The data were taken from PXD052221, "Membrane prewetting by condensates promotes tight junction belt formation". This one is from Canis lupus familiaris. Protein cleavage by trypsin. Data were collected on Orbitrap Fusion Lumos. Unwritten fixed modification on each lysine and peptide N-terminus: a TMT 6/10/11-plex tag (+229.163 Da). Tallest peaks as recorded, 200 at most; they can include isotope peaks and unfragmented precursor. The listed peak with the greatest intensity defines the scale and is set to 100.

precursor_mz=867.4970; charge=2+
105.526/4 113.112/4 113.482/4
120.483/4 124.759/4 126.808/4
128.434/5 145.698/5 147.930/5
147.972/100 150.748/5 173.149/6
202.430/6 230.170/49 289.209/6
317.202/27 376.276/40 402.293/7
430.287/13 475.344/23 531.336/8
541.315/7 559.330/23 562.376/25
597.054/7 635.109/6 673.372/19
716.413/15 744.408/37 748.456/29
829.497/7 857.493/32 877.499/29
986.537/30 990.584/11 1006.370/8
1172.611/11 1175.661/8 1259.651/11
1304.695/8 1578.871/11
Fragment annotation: 230.170 cleaved tag, 376.276 y1, 744.408 b5, 857.493 b6, 986.537 b7, 748.456 y4, 877.499 y5, 317.202 b1, 562.376 y3, 475.344 y2, 559.330 b3, 673.372 b4, 716.413 a5, 430.287 b2, 1259.651 b9, 1172.611 b8, 990.584 y6, 1175.661 y8, 1304.695 y9, 531.336 a3, 402.293 a2, 829.497 a6, 541.315 b3-H2O, 289.209 a1
Peptide call: SLENAIEWSVK
Est. probability: 99%
PTMs: only the fixed ones | Molecular formula: C73[13C]8H130N16[15N]2O23 | Precursor mass error: +1.7 ppm | Intensity explained: 72% | Cleavages seen: 10 of 10 | Stretches of unproven order: none